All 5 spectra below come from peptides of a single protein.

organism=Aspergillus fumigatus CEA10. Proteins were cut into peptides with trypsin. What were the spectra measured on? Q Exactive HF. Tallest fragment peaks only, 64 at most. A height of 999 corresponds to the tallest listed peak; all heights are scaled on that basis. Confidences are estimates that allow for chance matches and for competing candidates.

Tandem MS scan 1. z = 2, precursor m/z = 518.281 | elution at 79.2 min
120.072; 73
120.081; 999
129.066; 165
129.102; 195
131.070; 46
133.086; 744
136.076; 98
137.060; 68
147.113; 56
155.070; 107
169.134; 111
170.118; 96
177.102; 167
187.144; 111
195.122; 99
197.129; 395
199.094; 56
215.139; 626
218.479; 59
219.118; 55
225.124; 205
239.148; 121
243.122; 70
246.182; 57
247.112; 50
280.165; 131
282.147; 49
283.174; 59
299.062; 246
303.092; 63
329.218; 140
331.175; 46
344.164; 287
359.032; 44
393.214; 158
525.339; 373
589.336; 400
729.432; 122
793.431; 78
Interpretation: EIGFPVM(ox)VK
Reliability: very high
Other contenders: none found
Explained peaks: 120.081 = F immonium, 129.102 = y1-H2O, 147.113 = y1, 215.139 = a2, 225.124 = b2-H2O, 246.182 = y2, 282.147 = b3-H2O, 329.218 = y3-CH4SO, 344.164 = PVM(ox) internal, 393.214 = y3, 525.339 = y5-CH4SO, 589.336 = y5, 729.432 = y7-CH4SO, 793.431 = y7

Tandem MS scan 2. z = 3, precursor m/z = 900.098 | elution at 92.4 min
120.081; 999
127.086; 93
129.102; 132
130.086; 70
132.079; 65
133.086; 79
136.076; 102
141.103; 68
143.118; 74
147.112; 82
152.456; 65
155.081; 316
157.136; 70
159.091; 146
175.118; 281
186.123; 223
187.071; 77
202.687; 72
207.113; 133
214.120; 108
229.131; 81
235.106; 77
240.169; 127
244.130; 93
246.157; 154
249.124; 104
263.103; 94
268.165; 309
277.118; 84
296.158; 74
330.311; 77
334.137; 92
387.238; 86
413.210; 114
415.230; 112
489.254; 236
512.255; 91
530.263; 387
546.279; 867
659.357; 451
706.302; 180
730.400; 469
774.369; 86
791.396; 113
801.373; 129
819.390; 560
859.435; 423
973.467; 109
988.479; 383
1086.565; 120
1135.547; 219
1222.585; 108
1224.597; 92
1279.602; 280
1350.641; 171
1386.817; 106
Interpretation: KDEEGFLPGLFDAGSFEEALGGWAR
Reliability: very high
Other contenders: none found
Explained peaks: 120.081 = F immonium, 127.086 = PG-CO internal, 155.081 = PG internal, 159.091 = W immonium, 175.118 = y1, 187.071 = EG internal, 207.113 = SF-CO internal, 229.131 = y2-NH3, 235.106 = SF internal, 244.130 = b2, 246.157 = y2, 249.124 = FE-CO internal, 263.103 = FD internal, 268.165 = LPG internal, 277.118 = FE internal, 334.137 = EGF internal, 415.230 = GFLP internal, 489.254 = y4, 530.263 = PGLFD internal, 546.279 = y5, 659.357 = y6, 706.302 = b6, 730.400 = y7, 791.396 = a7, 801.373 = b7-H2O, 819.390 = b7, 859.435 = y8, 973.467 = b9, 988.479 = y9, 1086.565 = b10, 1135.547 = y10, 1222.585 = y11, 1279.602 = y12, 1350.641 = y13

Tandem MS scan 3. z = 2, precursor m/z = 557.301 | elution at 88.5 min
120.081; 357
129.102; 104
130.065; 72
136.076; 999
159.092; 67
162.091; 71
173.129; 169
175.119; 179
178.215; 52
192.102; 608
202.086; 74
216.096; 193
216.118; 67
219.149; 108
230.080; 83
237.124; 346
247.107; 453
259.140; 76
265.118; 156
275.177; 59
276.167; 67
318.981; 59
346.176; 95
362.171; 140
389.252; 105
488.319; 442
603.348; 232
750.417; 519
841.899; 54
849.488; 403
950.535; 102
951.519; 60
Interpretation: YTVFDVLTR
Reliability: very high
Other contenders: none found
Explained peaks: 120.081 = F immonium, 136.076 = Y immonium, 175.119 = y1, 237.124 = a2, 247.107 = b2-H2O, 259.140 = y2-NH3, 265.118 = b2, 276.167 = y2, 346.176 = b3-H2O, 362.171 = VFD internal, 389.252 = y3, 488.319 = y4, 603.348 = y5, 750.417 = y6, 849.488 = y7, 950.535 = y8

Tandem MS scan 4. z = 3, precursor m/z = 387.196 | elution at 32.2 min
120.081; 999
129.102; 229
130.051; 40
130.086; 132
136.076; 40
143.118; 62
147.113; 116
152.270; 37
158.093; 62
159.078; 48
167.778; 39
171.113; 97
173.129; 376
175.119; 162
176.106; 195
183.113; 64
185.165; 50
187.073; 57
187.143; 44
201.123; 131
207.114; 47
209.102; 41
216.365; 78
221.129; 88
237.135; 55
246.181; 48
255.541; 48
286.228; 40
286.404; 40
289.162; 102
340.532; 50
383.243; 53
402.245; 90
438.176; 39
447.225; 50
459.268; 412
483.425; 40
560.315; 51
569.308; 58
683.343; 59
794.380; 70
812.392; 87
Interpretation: FTVENGEHVK
Reliability: very high
Other contenders: none found
Explained peaks: 120.081 = F immonium, 129.102 = y1-H2O, 130.086 = y1-NH3, 147.113 = y1, 221.129 = a2, 246.181 = y2, 383.243 = y3, 438.176 = NGEH internal, 447.225 = y8-H2O^2+, 569.308 = y5, 683.343 = y6, 794.380 = y7-H2O, 812.392 = y7

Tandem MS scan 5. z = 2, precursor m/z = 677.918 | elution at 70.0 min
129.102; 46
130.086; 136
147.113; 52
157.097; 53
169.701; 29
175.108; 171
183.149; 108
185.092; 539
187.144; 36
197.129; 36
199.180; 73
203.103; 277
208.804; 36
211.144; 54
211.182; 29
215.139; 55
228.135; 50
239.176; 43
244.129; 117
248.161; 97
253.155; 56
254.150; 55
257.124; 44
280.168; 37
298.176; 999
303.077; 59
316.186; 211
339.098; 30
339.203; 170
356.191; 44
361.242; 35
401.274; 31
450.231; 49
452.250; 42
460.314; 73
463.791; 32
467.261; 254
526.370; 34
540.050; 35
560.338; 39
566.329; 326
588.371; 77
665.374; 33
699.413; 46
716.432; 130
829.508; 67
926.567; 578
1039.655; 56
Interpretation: TTLLPLQQVITK
Reliability: very high
Other contenders: none found
Explained peaks: 129.102 = y1-H2O, 130.086 = y1-NH3, 147.113 = y1, 175.108 = a2, 183.149 = LP-CO internal, 185.092 = b2-H2O, 187.144 = TL-CO internal, 197.129 = TL-H2O internal, 203.103 = b2, 211.144 = LP internal, 215.139 = TL internal, 228.135 = QV internal, 248.161 = y2, 257.124 = QQ internal, 298.176 = b3-H2O, 316.186 = b3, 339.203 = PLQ internal, 356.191 = QQV internal, 361.242 = y3, 460.314 = y4, 463.791 = y8^2+, 467.261 = PLQQ internal, 566.329 = PLQQV internal, 588.371 = y5, 716.432 = y6, 829.508 = y7, 926.567 = y8, 1039.655 = y9

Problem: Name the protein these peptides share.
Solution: Acetyl-CoA carboxylase (CUT6, A0A9P8NP38).